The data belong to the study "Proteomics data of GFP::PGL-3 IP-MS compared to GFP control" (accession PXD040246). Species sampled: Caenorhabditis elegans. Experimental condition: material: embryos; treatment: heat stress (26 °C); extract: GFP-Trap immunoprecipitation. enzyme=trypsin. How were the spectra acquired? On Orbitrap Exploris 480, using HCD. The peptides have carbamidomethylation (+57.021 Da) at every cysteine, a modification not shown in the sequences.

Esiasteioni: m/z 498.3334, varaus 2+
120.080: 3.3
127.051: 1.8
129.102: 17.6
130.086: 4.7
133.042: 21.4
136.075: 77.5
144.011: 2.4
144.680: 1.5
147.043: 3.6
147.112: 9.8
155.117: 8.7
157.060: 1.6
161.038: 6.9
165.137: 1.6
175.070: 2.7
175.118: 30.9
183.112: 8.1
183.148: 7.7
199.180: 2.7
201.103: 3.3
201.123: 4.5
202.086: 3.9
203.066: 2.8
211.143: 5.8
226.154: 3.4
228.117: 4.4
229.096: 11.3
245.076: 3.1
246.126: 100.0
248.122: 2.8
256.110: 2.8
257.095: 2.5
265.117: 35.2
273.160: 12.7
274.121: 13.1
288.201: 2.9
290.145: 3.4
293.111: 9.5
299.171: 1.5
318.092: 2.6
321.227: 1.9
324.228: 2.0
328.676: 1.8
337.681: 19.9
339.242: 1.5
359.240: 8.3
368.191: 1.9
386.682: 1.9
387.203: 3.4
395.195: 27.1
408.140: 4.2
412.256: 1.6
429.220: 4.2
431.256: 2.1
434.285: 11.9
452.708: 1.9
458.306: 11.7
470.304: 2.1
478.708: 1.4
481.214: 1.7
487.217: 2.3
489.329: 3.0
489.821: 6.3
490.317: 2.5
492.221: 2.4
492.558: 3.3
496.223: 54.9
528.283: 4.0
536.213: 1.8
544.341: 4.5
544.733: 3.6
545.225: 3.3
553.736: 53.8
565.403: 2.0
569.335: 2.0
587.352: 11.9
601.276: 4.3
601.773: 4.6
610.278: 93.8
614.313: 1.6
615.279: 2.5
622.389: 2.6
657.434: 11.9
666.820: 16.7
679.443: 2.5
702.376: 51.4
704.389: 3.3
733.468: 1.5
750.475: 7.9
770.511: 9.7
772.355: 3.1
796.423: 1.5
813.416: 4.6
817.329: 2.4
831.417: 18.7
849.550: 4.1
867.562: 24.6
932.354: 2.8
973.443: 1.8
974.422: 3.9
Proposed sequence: KPIIINAVK
P(correct): 0.90
Calculated monoisotopic mass: 994.6539 Da
Precursor error: -1.7 ppm
Explained intensity: 13%
Cleavages seen: 8 of 8
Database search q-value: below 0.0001
Organism: Caenorhabditis elegans
Neutral mass: 994.652 Da
Residues whose order the peaks leave open: none
Ion assignments: 867.562 -> y8, 129.102 -> y1-H2O, 657.434 -> y6, 434.285 -> y8++, 147.112 -> y1, 770.511 -> y7, 750.475 -> b7, 489.821 -> parent-NH3++, 130.086 -> y1-NH3, 544.341 -> y5, 849.550 -> b8, 226.154 -> b2, 489.329 -> parent-H2O++, 679.443 -> b6, 431.256 -> y4, 565.403 -> b5, 321.227 -> b3-H2O, 339.242 -> b3, 733.468 -> b7-NH3